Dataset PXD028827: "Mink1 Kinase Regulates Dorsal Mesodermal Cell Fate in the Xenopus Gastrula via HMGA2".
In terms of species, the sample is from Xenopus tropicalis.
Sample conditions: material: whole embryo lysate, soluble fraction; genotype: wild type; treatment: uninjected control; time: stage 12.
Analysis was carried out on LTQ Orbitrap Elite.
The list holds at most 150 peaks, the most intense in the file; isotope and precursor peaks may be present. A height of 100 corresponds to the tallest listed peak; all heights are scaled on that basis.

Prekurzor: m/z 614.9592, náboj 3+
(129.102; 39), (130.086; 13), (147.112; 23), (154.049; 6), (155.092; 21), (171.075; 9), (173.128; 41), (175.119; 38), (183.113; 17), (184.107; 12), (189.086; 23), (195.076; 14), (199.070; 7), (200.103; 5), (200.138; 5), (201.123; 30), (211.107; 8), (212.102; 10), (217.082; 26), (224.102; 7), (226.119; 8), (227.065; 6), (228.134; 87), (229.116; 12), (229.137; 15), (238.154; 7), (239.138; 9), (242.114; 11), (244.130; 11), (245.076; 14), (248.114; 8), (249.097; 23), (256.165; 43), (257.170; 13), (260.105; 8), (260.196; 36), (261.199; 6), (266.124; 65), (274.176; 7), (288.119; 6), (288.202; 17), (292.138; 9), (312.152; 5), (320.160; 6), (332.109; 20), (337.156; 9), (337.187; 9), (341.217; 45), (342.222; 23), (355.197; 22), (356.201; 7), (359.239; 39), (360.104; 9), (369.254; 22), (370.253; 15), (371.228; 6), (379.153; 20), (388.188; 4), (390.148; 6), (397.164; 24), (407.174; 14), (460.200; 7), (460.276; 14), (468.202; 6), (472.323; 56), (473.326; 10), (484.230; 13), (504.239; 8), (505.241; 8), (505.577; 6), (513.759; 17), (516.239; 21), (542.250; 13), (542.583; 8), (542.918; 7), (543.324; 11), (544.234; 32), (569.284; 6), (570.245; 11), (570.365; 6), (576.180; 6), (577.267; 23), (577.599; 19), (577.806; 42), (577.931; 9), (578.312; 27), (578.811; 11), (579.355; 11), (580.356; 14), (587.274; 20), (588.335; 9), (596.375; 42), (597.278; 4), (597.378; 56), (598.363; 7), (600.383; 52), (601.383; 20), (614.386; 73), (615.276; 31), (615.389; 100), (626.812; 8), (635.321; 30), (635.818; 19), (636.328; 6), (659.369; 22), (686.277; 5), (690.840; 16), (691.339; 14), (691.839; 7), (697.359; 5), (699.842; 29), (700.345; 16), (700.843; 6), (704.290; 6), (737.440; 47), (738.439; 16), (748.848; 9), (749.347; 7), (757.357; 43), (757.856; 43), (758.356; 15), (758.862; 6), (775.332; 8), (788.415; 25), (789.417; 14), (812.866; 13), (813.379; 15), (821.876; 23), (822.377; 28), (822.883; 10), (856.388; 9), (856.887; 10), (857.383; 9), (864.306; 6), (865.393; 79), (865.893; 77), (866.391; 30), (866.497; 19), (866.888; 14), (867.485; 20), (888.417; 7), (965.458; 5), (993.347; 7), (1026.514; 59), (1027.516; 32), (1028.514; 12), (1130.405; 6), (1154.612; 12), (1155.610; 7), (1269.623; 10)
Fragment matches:
- 175.119: y1
- 288.202: y2
- 359.239: y3
- 472.323: y4
- 600.383: y5
- 737.440: y6
- 1026.514: y8
- 513.759: y8^2
- 1154.612: y9
- 577.806: y9^2
- 1269.623: y10
- 635.321: y10^2
- 699.842: y11^2
- 757.357: y12^2
- 821.876: y13^2
- 865.393: y14^2
- 577.267: y14^3
- 201.123: b2
- 686.277: b11^2
- 505.241: y8-NH3^2
- 626.812: y10-NH3^2
- 690.840: y11-H2O^2
- 748.848: y12-NH3^2
- 812.866: y13-H2O^2
- 856.388: y14-H2O^2
- 183.113: b2-H2O
- 312.152: b3-H2O
- 173.128: a2
- 332.109: SED internal
- 360.104: DED internal
- 473.326: y4 M+1
- 577.599: y14^3 M+1
- 577.931: y14^3 M+2
- 578.312: y9^2 M+1
- 578.811: y9^2 M+2
- 601.383: y5 M+1
- 635.818: y10^2 M+1
- 636.328: y10^2 M+2
- 691.339: y11-H2O^2 M+1
- 691.839: y11-H2O^2 M+2
- 700.345: y11^2 M+1
- 700.843: y11^2 M+2
- 738.439: y6 M+1
- 749.347: y12-NH3^2 M+1
- 757.856: y12^2 M+1
- 758.356: y12^2 M+2
- 758.862: y12^2 M+3
- 813.379: y13-H2O^2 M+1
- 822.377: y13^2 M+1
- 822.883: y13^2 M+2
- 856.887: y14-H2O^2 M+1
- 857.383: y14-H2O^2 M+2
- 865.893: y14^2 M+1
- 866.391: y14^2 M+2
- 866.888: y14^2 M+3
- 1027.516: y8 M+1
- 1028.514: y8 M+2
- 1155.610: y9 M+1
First choice: ISEDEDKC(+57.02)EHQLALR
Confidence in the match: 0.99
Competing matches: none
PTMs: carbamidomethylation on C8; Monoisotopic mass: 1841.8578 Da; Mass error: -1.1 ppm; Stretches of unproven order: C8-E9